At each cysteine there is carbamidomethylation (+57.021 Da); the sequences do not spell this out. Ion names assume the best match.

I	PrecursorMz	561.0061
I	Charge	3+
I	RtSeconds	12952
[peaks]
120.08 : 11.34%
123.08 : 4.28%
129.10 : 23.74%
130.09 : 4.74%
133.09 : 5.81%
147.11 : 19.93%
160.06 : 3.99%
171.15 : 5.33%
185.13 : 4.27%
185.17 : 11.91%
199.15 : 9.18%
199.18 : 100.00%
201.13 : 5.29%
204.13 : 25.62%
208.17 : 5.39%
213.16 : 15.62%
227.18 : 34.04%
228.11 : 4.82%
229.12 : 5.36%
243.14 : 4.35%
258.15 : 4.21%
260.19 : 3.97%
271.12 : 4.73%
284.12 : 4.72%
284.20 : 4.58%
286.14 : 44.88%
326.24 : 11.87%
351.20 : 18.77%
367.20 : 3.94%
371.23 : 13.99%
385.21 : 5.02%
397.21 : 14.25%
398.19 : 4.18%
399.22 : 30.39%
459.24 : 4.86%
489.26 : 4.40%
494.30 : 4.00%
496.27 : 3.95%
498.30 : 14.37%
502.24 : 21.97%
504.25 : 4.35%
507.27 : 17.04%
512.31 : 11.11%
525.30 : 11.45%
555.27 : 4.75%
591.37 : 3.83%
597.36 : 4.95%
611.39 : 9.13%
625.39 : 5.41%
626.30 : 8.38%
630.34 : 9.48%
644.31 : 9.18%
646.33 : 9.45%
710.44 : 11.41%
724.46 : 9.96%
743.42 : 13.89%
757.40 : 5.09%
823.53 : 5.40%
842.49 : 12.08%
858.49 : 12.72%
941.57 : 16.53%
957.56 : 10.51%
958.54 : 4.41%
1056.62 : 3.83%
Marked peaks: 120.08 -> imm F, 129.10 -> y1-H2O, 130.09 -> y1-NH3, 147.11 -> y1, 171.15 -> internal VV-CO, 185.13 -> internal LA, 185.17 -> internal LV-CO, 199.15 -> internal VV, 199.18 -> a2, 204.13 -> y2, 213.16 -> internal LV, 227.18 -> b2, 284.20 -> b3, 286.14 -> internal LGD, 326.24 -> internal ILV, 351.20 -> y3, 371.23 -> a4, 399.22 -> b4, 494.30 -> b5-H2O, 504.25 -> y4, 512.31 -> b5, 625.39 -> b6, 646.33 -> y6, 724.46 -> b7, 823.53 -> b8, 858.49 -> y8, 957.56 -> y9, 1056.62 -> y10
Likeliest peptide: LLGDILVVVLAAH[Oxidation]FGK
Confidence: low, 60%

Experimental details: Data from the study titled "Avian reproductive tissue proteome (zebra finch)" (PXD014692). The sample analysed here came from Taeniopygia guttata. The digestion used trypsin. The spectra come from Q Exactive, and fragmentation was by HCD.